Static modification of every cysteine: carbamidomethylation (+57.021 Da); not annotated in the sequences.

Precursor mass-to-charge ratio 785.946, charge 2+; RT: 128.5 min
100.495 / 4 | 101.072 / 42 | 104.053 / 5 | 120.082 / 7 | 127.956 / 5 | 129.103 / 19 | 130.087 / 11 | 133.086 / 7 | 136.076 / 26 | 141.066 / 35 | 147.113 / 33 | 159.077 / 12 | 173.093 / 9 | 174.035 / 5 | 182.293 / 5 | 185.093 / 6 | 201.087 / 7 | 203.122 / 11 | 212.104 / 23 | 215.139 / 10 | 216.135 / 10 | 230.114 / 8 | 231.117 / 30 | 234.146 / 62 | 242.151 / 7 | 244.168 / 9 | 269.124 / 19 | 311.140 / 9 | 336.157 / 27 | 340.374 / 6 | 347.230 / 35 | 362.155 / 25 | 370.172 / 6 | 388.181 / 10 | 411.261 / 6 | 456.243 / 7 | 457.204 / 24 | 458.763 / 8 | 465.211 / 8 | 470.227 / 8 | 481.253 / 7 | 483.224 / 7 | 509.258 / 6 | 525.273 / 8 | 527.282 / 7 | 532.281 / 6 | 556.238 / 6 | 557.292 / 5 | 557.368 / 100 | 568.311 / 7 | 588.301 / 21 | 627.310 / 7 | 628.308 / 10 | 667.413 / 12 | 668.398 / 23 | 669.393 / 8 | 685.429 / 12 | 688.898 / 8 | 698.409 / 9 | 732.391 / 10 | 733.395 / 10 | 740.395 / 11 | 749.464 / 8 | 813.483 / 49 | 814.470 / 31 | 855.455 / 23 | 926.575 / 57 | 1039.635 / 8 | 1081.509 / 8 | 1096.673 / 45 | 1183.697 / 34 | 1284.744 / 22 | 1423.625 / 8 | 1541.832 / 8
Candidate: GTQTSGLLQQPLLSK
Match confidence: almost certain, 99%
Alternatives: n/a
Mods: none
Chemical formula: C68H119N19O23
Matched intensity: 62%
Bonds covered: 12 of 14
Taxon: Homo sapiens
Neutral mass: 1569.877 Da
Stretches of unproven order: G1-T2, P11-L12
Fragment ions: 147.113 y1, 234.146 y2, 347.230 y3, 557.368 y5, 685.429 y6, 813.483 y7, 926.575 y8, 1039.635 y9, 1096.673 y10, 1183.697 y11, 1284.744 y12, 159.077 b2, 388.181 b4, 129.103 y1-18, 130.087 y1-17, 216.135 y2-18, 667.413 y6-18, 668.398 y6-17, 698.409 y13-17^2, 141.066 b2-18, 269.124 b3-18, 370.172 b4-18, 457.204 b5-18, 627.310 b7-18, 740.395 b8-18, 212.104 TQ-18 internal, 230.114 TQ internal, 242.151 LQ internal, 411.261 PLLS internal, 101.072 immonium Q

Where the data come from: The sample was obtained from Homo sapiens. Sample details: material: colorectal tissue, microdissected cells (FFPE); clinical group: normal mucosa. The peptides result from digestion with trypsin. Fragmented using HCD.